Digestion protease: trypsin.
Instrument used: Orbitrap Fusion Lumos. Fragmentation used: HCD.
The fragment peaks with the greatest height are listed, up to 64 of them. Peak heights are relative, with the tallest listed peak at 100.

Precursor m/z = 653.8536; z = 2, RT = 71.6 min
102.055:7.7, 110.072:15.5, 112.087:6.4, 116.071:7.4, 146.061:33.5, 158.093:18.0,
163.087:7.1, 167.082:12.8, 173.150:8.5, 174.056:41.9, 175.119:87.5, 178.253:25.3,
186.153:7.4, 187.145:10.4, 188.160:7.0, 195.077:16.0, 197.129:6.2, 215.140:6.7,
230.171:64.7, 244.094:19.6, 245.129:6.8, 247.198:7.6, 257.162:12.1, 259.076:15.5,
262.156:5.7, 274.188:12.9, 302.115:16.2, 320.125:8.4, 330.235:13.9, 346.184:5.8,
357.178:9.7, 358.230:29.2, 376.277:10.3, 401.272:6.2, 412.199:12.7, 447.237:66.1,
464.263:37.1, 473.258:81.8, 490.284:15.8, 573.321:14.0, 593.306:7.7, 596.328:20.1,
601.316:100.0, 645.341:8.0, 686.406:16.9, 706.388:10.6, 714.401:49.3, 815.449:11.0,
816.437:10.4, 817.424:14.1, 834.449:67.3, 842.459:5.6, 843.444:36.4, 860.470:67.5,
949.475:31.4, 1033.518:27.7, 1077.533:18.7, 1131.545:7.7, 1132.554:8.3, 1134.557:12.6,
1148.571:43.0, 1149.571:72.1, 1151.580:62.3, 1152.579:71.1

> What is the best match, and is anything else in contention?
(tmt)-QDQIEW(kyn)VR
Match probability: 0.90

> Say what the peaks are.
b3 (601.316); y1 (175.119); b2 (473.258); y6 (834.449); y3-NH3 (447.237); whole tag (230.171); b4 (714.401); y3 (464.263); b5 (843.444); y7 (949.475); b1 (358.230); b6 (1033.518); DQ internal (244.094); y1-NH3 (158.093); a4 (686.406); EW(kyn)-H2O internal (302.115); y6-NH3 (817.424); a3 (573.321); a1 (330.235); y2 (274.188); y2-NH3 (257.162); a5 (815.449); y5 (706.388); y6-H2O (816.437); DQI internal (357.178); EW(kyn) internal (320.125); prec-NH3²⁺ (645.341); y4 (593.306); Imm-E (102.055); Imm-R-NH3 (112.087)

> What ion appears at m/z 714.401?
That peak, m/z 714.401, is b4: the first 4 residues (QDQI), charge 1+.

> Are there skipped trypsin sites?
None were missed.